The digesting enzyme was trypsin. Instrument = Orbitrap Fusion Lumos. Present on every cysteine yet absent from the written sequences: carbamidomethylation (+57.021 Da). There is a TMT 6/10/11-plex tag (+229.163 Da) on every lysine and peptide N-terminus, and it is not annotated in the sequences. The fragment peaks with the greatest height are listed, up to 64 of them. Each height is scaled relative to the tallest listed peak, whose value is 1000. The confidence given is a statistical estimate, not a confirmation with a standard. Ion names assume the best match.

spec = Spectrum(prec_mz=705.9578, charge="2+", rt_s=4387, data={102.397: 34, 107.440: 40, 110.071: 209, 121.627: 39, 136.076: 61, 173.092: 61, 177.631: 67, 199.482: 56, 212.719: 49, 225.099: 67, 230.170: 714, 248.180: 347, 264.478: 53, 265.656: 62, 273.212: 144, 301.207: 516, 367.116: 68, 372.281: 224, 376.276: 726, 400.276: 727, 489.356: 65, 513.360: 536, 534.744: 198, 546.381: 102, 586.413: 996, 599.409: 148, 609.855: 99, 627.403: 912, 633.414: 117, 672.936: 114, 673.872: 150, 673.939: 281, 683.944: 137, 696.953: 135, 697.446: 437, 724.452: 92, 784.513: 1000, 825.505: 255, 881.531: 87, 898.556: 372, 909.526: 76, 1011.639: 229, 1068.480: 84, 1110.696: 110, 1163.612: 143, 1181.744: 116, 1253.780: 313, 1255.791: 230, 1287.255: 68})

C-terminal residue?
K, lysine.

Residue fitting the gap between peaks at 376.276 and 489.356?
The peaks are 113.080 apart, matching leucine or isoleucine (L/I) with residue mass 113.084.

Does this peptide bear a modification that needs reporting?
No.

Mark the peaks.
tag ion at 230.170, a1 at 273.212, b1 at 301.207, a2 at 372.281, y1 at 376.276, b2 at 400.276, y2 at 489.356, b3 at 513.360, y3 at 586.413, a4 at 599.409, b4 at 627.403, precursor-H2O++ at 696.953, precursor-NH3++ at 697.446, b5 at 724.452, y5 at 784.513, b6 at 825.505, y6-NH3 at 881.531, y6 at 898.556, y7 at 1011.639

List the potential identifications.
AVLNPTPIK, probability 99%

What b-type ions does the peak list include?
b1, b2, b3, b4, b5 and b6.

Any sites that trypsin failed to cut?
No missed sites.

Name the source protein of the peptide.
Ras homolog family member G (RHOG, A0ABI7ZSG2), residues 217 to 225.

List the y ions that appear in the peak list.
y1, y2, y3, y5, y6 and y7.